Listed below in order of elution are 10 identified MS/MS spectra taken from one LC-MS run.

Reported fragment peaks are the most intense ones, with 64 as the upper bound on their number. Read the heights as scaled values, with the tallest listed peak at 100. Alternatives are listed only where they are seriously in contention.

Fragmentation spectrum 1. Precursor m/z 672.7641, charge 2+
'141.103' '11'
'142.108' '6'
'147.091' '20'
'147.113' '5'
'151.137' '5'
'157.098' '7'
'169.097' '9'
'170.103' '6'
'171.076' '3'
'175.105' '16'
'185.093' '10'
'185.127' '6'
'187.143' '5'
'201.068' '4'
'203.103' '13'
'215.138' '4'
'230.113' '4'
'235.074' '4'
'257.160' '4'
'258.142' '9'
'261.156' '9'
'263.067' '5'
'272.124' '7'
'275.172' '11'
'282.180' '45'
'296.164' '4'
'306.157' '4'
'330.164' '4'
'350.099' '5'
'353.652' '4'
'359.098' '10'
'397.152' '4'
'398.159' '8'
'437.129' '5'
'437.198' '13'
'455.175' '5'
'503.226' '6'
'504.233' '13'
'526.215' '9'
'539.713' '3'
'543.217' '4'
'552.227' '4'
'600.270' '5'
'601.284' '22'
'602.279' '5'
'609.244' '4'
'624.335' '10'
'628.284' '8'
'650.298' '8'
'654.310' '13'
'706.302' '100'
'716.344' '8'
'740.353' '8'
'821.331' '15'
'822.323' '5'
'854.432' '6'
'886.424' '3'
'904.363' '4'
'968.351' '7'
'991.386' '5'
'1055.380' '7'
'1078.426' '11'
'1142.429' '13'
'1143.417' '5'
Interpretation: TTSSM[+15.9949]DPGDMMR
Estimated probability: 99%
Modifications: oxidation on M5 | Matched intensity: 40% | Protein match: MAP/microtubule affinity-regulating kinase 3 (MARK3, P27448) | Protein's organism: Homo sapiens | Order taken from the database: M11-R12
Peak assignments:
ion	m/z
a2	175.105
b2-H2O	185.093
b2	203.103
b3-H2O	272.124
y2	306.157
SM[+15.9949]D internal	350.099
y6^2	353.652
SSM[+15.9949]D internal	437.129
y3	437.198
y4	552.227
y5	609.244
y6	706.302
y7	821.331
y8-CH4SO	904.363
y8	968.351
y9	1055.380
y10-CH4SO	1078.426
y10	1142.429

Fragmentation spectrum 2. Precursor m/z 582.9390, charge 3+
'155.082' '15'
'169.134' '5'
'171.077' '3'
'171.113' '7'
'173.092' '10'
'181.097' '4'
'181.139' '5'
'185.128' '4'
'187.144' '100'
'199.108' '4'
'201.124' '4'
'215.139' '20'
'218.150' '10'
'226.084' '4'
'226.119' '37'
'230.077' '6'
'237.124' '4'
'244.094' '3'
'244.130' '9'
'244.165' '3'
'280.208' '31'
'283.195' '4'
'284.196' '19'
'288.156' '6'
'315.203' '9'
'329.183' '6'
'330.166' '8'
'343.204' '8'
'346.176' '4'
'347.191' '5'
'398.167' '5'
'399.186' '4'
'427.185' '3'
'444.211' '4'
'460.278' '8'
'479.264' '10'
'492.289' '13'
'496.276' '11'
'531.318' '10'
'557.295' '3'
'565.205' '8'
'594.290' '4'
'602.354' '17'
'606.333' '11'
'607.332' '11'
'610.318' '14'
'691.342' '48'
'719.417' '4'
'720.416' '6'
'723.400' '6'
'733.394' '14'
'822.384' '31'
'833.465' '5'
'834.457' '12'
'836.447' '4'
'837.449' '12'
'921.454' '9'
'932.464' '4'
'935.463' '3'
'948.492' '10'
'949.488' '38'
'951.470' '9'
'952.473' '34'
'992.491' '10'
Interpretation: [+42.0106]-AENGDNEK[+114.0429]MAALEAK
Estimated probability: 90%
Modifications: acetylation on the N-terminus and a diglycine remnant of ubiquitin on K8 | Matched intensity: 12% | Protein match: Lupus La protein (SSB, P05455) | Protein's organism: Homo sapiens | Order taken from the database: A1-K8, A14-K15
Peak assignments:
ion	m/z
y2-NH3	201.124
y2	218.150
y3-H2O	329.183
y3-NH3	330.166
y3	347.191
y4	460.278
y8-H2O^2	479.264
y5	531.318
y6	602.354
y7	733.394
Probably co-isolated: ATAVMPDGQFK (2+, m/z 582.79): b2 173.092, b3 244.130, y5 594.290, y6 691.342, y7 822.384, y8 921.454, y9 992.491

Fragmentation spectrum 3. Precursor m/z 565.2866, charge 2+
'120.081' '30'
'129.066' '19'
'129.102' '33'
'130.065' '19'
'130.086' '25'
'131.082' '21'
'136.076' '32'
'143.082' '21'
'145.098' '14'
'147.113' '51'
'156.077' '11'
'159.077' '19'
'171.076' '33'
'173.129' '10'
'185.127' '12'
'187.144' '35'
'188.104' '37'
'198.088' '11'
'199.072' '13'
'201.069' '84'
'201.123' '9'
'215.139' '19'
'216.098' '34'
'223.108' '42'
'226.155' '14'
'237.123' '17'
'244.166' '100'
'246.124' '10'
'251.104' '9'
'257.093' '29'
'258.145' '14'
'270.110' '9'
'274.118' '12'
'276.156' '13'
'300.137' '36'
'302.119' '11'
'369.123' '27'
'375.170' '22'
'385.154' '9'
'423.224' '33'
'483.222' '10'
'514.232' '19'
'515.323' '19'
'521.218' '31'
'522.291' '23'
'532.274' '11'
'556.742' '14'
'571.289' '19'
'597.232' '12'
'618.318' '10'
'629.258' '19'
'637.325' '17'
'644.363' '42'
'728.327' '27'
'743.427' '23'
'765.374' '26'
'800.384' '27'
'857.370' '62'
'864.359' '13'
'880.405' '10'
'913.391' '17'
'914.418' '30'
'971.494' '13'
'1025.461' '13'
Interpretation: GTC[+125.0477]VEGTIPK
Estimated probability: 90%
Protein match: Ubiquitin carboxyl-terminal hydrolase 7 (USP7, Q93009) | Protein's organism: Homo sapiens
Peak assignments:
ion	m/z
y1-H2O	129.102
y1-NH3	130.086
a2	131.082
y1	147.113
b2	159.077
y2-H2O	226.155
y2	244.166
b3-H2O	369.123
y5	515.323
b5-H2O	597.232
y6	644.363
y7	743.427
y8	971.494

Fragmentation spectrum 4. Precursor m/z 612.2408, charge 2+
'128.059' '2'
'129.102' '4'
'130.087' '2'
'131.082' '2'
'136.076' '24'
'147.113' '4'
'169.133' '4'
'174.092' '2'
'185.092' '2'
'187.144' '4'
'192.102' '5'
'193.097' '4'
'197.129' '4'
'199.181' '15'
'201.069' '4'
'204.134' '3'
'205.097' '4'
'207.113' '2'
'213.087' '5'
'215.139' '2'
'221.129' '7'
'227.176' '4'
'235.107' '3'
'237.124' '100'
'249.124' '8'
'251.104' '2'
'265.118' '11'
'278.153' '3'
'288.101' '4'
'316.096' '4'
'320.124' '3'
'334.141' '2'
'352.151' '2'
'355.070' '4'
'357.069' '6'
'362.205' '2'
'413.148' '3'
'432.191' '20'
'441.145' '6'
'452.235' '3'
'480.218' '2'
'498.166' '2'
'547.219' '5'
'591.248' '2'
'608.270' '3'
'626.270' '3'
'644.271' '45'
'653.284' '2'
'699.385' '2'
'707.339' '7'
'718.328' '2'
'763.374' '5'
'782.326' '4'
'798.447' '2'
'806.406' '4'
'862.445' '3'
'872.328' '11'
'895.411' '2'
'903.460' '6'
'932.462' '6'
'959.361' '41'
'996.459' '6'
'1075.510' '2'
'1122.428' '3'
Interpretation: TYSC[+125.0477]PDC[+125.0477]GK
Estimated probability: 90%
Protein match: Zinc finger protein 768 (ZNF768, Q9H5H4) | Protein's organism: Homo sapiens
Peak assignments:
ion	m/z
y1-H2O	129.102
y1-NH3	130.087
imm(Y)	136.076
y1	147.113
PD-CO internal	185.092
y2	204.134
PD internal	213.087
a2	237.124
YS internal	251.104
b2	265.118
SC[+125.0477]-CO internal	288.101
SC[+125.0477] internal	316.096
b3-H2O	334.141
b3	352.151
SC[+125.0477]P internal	413.148
y3	432.191
C[+125.0477]PD internal	441.145
PDC[+125.0477]G internal	498.166
y4	547.219
y5	644.271
y6	872.328
y7	959.361
y8	1122.428
Probably co-isolated: FGDPVVQSDMK (2+, m/z 611.79): b2 205.097, y2 278.153, b3 320.124, y5 608.270, y6 707.339, y7 806.406, y8 903.460, y10 1075.510

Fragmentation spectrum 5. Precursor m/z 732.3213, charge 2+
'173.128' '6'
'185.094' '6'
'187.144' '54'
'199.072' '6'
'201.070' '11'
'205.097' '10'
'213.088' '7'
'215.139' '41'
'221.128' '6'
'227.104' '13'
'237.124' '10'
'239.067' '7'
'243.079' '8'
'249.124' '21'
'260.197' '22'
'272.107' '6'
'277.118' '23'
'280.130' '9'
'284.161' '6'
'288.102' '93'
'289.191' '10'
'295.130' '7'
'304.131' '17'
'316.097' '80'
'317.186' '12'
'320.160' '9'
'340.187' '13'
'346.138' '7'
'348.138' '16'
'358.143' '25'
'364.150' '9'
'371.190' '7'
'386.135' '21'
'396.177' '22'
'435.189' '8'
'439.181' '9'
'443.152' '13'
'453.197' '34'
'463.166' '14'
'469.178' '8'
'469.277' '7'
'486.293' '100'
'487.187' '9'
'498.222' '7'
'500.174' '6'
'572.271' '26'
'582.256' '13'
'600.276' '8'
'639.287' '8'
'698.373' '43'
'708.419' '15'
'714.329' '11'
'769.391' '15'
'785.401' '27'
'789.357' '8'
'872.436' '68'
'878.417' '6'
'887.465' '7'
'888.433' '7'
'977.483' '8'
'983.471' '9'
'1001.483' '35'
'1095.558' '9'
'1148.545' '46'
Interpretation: SC[+125.0477]FESSPDPELK
Estimated probability: 90%
Protein match: Serine/arginine repetitive matrix protein 2 (SRRM2, Q9UQ35) | Protein's organism: Homo sapiens
Peak assignments:
ion	m/z
SP internal	185.094
PD internal	213.088
PE internal	227.104
FE-CO internal	249.124
y2	260.197
FE internal	277.118
a2	288.102
b2	316.097
PEL internal	340.187
FES-H2O internal	346.138
FES internal	364.150
PDPE internal	439.181
b3	463.166
y4	486.293
y6	698.373
y7	785.401
y8	872.436
y9-H2O	983.471
y9	1001.483
y10	1148.545

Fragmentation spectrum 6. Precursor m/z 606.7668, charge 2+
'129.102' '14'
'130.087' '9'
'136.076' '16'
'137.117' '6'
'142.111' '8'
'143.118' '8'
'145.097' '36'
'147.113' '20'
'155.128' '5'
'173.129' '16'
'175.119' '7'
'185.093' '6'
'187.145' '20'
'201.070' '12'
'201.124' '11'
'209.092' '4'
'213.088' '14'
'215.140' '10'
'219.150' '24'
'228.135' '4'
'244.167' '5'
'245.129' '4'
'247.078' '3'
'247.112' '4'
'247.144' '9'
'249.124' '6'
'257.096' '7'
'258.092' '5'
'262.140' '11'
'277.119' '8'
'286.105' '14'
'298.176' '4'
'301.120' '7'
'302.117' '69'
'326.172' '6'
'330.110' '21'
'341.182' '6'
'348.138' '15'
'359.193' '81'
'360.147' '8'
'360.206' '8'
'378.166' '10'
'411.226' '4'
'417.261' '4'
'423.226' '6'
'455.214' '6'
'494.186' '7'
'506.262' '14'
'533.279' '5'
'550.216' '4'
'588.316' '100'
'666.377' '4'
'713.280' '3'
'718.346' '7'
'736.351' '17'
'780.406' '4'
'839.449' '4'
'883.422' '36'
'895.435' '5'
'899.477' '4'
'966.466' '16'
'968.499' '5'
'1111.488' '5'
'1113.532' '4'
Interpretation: TC[+125.0477]FETFPDK
Estimated probability: 90%
Protein match: Glycogen phosphorylase, brain form (PYGB, P11216) | Protein's organism: Homo sapiens
Peak assignments:
ion	m/z
y1-H2O	129.102
y1-NH3	130.087
y1	147.113
y2	262.140
a2	302.117
b2	330.110
y3-H2O	341.182
y3	359.193
FET internal	378.166
y4	506.262
y6-H2O	718.346
y6	736.351
y7	883.422
y8	1111.488

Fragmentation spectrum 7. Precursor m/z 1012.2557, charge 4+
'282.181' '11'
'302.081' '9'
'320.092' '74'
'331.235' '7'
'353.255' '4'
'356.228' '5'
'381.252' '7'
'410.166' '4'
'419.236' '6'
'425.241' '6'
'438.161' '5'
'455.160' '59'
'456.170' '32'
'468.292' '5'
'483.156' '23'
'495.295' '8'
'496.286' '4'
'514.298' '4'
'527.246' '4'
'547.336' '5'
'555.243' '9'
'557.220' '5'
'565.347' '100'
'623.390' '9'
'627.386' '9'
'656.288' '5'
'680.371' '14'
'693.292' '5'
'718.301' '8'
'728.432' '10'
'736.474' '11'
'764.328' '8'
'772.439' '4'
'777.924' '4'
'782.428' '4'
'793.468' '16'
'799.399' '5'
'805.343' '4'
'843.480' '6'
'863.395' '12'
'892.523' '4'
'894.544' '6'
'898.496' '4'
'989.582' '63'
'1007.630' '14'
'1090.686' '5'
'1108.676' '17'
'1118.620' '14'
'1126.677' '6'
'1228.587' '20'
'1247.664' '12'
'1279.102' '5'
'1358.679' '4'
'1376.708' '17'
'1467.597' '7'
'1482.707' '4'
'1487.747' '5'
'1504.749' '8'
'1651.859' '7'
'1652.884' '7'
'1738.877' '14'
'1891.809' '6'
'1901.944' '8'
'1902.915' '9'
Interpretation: DM[+15.9949]GYPLAVK[+114.0429]LGTITPDGADVYSFQEEEPVLDPHLAK
Estimated probability: 99%
Modifications: oxidation on M2 and a diglycine remnant of ubiquitin on K9 | Matched intensity: 78% | Protein match: Ubiquitin carboxyl-terminal hydrolase 13 (USP13, Q92995) | Protein's organism: Homo sapiens | Order taken from the database: D1-G3, P5-L6, K9-T12, P15-V20, Q24-E25, L34-K36
Peak assignments:
ion	m/z
PLA internal	282.181
b3-H2O	302.081
b3	320.092
y3	331.235
K[+114.0429]L internal	356.228
PLAV internal	381.252
PVLD internal	425.241
a4	455.160
PDGAD internal	456.170
y4	468.292
b4	483.156
y9^2	495.295
K[+114.0429]LGT internal	514.298
PDGADV internal	555.243
y5	565.347
PLAVK[+114.0429] internal	623.390
y6	680.371
b6	693.292
PLAVK[+114.0429]L internal	736.474
b7	764.328
y7	793.468
b8-CH4SO	799.399
b8	863.395
y8	892.523
y9	989.582
y10	1118.620
y22^2	1228.587
y11	1247.664
y23^2	1279.102
b12-H2O	1358.679
b12	1376.708
y13-NH3	1487.747
y13	1504.749
y14	1651.859
y15	1738.877
y16	1901.944

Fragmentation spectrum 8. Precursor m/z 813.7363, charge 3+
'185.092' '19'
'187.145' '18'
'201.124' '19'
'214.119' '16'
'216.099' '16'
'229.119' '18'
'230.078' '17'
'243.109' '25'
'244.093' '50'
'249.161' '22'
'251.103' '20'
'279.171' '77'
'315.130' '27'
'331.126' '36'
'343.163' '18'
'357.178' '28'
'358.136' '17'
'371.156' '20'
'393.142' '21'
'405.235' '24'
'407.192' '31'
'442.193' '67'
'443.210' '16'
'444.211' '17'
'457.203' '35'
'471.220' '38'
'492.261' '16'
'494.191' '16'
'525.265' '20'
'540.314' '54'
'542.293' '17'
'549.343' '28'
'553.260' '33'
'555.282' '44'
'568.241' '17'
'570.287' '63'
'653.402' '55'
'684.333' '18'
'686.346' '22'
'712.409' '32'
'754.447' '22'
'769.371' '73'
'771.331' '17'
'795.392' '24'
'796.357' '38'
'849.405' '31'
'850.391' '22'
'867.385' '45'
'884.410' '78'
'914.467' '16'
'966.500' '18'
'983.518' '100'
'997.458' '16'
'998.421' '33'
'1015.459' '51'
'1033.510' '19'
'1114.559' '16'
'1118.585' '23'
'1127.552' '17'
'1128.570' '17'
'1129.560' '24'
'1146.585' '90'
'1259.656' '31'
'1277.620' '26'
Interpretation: LDQNVNEAMPSLK[+114.0429]ITNDYIF
Estimated probability: 90%
Modifications: a diglycine remnant of ubiquitin on K13 | Matched intensity: 51% | Protein match: Keratinocyte-associated transmembrane protein 2 (KCT2, Q8NC54) | Protein's organism: Homo sapiens | Order taken from the database: L1-D2, E7-A8, P10-Y18, I19-F20
Peak assignments:
ion	m/z
a2	201.124
b2	229.119
y2	279.171
NEA internal	315.130
TND internal	331.126
VNE internal	343.163
b3	357.178
DQN internal	358.136
NDY internal	393.142
ITND internal	444.211
DQNV internal	457.203
b4	471.220
TNDY internal	494.191
PSLK[+114.0429] internal	540.314
a5	542.293
b5-NH3	553.260
y8-H2O^2	555.282
b5	570.287
PSLK[+114.0429]I internal	653.402
b6	684.333
PSLK[+114.0429]IT internal	754.447
b13-NH3^2	769.371
b7-NH3	796.357
b8-NH3	867.385
b8	884.410
b9-NH3	998.421
b9	1015.459
y17-NH3^2	1033.510

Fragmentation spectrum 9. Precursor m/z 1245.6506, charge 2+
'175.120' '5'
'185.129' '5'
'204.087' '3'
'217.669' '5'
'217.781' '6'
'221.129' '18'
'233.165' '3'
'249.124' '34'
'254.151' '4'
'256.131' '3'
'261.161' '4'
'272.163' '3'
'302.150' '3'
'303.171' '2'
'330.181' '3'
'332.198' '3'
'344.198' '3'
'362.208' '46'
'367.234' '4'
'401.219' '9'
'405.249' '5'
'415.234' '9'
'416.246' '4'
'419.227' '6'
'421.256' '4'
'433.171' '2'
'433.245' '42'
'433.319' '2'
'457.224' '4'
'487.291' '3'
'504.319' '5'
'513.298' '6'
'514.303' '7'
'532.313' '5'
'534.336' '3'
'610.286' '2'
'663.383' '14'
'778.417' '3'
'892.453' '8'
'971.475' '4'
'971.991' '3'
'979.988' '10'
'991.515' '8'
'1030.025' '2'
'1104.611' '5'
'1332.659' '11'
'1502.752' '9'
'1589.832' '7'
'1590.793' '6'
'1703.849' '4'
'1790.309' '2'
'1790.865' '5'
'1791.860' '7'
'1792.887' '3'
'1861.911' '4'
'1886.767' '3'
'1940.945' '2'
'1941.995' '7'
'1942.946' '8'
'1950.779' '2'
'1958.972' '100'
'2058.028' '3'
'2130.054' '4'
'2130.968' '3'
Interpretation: TFIAVPASNSGLC[+125.0477]IVNDELFVR
Estimated probability: 90%
Protein match: Nuclear RNA export factor 1 (NXF1, Q9UBU9) | Protein's organism: Homo sapiens
Peak assignments:
ion	m/z
y1	175.120
IA internal	185.129
a2	221.129
FI-CO internal	233.165
b2	249.124
PAS internal	256.131
FI internal	261.161
FIA internal	332.198
b3-H2O	344.198
b3	362.208
a4	405.249
b4-H2O	415.234
y3	421.256
b4	433.245
a5	504.319
b5-H2O	514.303
b5	532.313
y4	534.336
y5	663.383
y6	778.417
y7	892.453
b10-NH3	971.475
y17^2	979.988
y8	991.515
y9	1104.611
y10	1332.659
y12	1502.752
y14	1703.849
y15	1790.865
y15 isotope	1791.860
y16	1861.911
y17-H2O	1940.945
y17	1958.972
y18	2058.028

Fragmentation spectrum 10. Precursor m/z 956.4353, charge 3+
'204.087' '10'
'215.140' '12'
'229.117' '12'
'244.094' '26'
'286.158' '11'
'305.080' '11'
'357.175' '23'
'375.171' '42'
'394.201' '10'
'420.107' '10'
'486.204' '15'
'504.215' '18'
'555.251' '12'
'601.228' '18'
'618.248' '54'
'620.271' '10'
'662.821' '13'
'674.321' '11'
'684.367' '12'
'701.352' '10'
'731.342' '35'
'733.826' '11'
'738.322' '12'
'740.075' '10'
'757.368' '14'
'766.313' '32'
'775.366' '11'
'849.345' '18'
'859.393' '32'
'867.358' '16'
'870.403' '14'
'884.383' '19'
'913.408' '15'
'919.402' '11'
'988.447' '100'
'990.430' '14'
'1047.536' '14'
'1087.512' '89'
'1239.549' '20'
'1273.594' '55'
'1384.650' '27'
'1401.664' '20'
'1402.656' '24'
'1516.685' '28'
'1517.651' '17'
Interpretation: [+42.0106]-M[+15.9949]DDKAFTK[+114.0429]ELDQWVEQLNEC[+125.0477]K
Estimated probability: 90%
Protein match: Serine/threonine-protein phosphatase 2A catalytic subunit beta isoform (PPP2CB, P62714) | Protein's organism: Homo sapiens
Peak assignments:
ion	m/z
LD internal	229.117
y3-NH3^2	244.094
WV internal	286.158
b2	305.080
LDQ internal	357.175
y2	375.171
b3	420.107
y3-H2O	486.204
y3	504.215
b8^2	555.251
b5-H2O	601.228
y4	618.248
y5	731.342
b11^2	733.826
b6	766.313
b7-H2O	849.345
y6	859.393
b7	867.358
y7	988.447
y8	1087.512
y9	1273.594
y10	1401.664
b11-CH4SO	1402.656
y11	1516.685

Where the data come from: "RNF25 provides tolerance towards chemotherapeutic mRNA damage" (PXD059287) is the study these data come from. Origin (species): Homo sapiens. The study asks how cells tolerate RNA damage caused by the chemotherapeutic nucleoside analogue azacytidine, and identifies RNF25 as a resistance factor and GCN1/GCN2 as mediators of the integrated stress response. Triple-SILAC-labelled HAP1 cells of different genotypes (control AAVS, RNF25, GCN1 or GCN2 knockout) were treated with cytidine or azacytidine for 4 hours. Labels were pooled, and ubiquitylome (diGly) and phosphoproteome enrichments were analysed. Conditions of this sample: strain: HAP1; material: cells; dose: 5 µM; time: 4 hours; extract: diGly (ubiquitin remnant) peptide enrichment. Proteins were digested with trypsin. Acquired on Q Exactive Plus with HCD.